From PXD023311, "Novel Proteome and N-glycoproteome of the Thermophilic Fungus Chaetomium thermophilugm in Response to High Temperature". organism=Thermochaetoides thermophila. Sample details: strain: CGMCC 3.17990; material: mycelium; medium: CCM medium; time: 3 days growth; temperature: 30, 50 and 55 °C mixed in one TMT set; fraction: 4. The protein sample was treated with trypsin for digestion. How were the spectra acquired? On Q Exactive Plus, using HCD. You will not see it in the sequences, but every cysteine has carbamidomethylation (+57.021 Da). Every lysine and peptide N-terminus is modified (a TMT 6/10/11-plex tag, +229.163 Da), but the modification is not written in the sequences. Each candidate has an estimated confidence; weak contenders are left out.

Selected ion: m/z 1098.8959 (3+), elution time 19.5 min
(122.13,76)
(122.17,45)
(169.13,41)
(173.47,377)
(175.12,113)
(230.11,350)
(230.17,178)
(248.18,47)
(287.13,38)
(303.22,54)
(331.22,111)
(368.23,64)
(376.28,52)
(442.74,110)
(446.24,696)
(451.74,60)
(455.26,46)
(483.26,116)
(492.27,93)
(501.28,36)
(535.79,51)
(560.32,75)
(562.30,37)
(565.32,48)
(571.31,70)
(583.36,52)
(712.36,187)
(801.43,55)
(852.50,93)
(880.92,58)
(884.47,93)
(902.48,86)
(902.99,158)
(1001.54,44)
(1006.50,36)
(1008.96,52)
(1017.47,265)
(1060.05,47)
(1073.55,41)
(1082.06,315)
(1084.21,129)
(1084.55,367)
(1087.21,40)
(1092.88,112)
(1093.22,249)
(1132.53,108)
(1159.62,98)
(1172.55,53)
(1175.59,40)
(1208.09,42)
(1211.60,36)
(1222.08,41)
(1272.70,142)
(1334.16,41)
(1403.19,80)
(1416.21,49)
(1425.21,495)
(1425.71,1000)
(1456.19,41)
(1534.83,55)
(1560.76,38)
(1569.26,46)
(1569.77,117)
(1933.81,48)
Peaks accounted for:
y1 +R: 175.12
y5: 583.36
y8 +PAT: 852.50
y15: 1534.83
y17^2 +NR: 902.99
y21^2: 1082.06
y29^2: 1425.21
b1 +T: 331.22
b2 +D: 446.24
b10: 1132.53
b16^2: 880.92
b22^2: 1172.55
b23^2 +V: 1222.08
b30^2: 1560.76
y3-NH3: 368.23
y21-NH3^2: 1073.55
y29-H2O^2: 1416.21
a1: 303.22
precursor-H2O^3: 1092.88
precursor-NH3^3: 1093.22
int(SAA): 230.11
whole tag: 230.17
y29^2 M+1: 1425.71
Peptide: TDPSGTSAADASAENRPSPSTNVPATPTPLR (good)
Formula: C134[13C]4H225N40[15N]O52
Calculated monoisotopic mass: 3293.6327 Da
Error: +10.1 ppm
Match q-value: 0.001
Source protein: HECT-type E3 ubiquitin transferase (CTHT_0005350, G0RY44)
Species: Chaetomium thermophilum
Residues whose order the peaks leave open: P3-D10, A11-E14, N15-R16, P17-N22, P24-T26, P27-L30